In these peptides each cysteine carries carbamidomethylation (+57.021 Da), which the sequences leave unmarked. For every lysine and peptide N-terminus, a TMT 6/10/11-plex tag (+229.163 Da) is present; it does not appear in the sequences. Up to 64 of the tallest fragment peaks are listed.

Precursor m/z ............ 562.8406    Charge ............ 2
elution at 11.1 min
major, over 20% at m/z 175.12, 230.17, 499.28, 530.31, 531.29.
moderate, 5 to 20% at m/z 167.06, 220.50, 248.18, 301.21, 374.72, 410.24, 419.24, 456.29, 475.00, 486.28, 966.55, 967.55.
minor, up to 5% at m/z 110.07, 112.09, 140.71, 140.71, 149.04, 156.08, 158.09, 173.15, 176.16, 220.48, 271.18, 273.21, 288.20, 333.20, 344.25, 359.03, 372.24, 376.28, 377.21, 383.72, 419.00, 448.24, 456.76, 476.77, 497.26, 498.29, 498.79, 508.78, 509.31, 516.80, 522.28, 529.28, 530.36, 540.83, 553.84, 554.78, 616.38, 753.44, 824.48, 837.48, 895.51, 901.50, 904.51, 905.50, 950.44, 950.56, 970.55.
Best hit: AAHGVTAIR 0.99
Molecular formula: C46[13C]4H86N15[15N]O13
Monoisotopic mass: 1123.6665 Da
Mass error: +0.1 ppm
Share of listed intensity explained: 28%
Bond coverage: 7 of 8
Assignments: H immonium = 110.07 | R-NH3 immonium = 112.09 | y(1)-NH3 = 158.09 | y(1) = 175.12 | cleaved tag = 230.17 | y(2)-NH3 = 271.18 | a(1) = 273.21 | y(2) = 288.20 | b(1) = 301.21 | b(5)++ = 333.20 | a(2) = 344.25 | b(2) = 372.24 | b(6)-H2O++ = 374.72 | b(6)++ = 383.72 | b(7)-H2O++ = 410.24 | b(7)++ = 419.24 | b(3) = 509.31 | p-H2O++ = 553.84 | y(6) = 616.38 | y(7) = 753.44 | y(8) = 824.48 | b(7) = 837.48 | b(8) = 950.56

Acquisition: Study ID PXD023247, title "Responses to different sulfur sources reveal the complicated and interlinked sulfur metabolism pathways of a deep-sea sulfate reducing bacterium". This one is from Oceanidesulfovibrio marinus. Recorded for this sample: run type: fraction series; strain: CS1; material: cells. The digest was prepared with trypsin. The measurements used Q Exactive Plus as the mass spectrometer and HCD for fragmentation.